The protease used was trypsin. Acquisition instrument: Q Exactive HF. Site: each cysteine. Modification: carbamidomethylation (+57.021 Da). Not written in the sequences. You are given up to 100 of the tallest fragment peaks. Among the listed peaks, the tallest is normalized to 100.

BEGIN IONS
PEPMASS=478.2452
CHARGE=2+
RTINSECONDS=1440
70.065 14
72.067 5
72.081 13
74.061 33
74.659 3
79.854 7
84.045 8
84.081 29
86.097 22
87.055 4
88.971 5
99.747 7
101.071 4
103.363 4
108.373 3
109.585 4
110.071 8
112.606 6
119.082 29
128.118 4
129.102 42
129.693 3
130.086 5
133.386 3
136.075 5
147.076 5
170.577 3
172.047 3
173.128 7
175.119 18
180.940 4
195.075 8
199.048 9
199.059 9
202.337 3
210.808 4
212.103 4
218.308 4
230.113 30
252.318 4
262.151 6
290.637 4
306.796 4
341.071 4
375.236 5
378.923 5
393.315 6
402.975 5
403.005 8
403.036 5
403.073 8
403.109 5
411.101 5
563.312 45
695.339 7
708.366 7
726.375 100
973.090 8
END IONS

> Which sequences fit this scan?
TQYSTISR, probability 99%

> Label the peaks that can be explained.
175.119	y1 +R
262.151	y2 +S
375.236	y3 +I
563.312	y5 +ST
726.375	y6 +Y
230.113	b2 +TQ
708.366	y6-H2O
212.103	b2-H2O
74.061	a1
84.045	imm Q-NH3
86.097	imm L/I
101.071	imm Q
136.075	imm Y

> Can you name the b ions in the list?
b2.

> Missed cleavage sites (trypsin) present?
The peptide contains none.

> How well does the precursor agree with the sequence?
The calculated m/z equals 478.2458; accordingly, the error equals -1.3 ppm.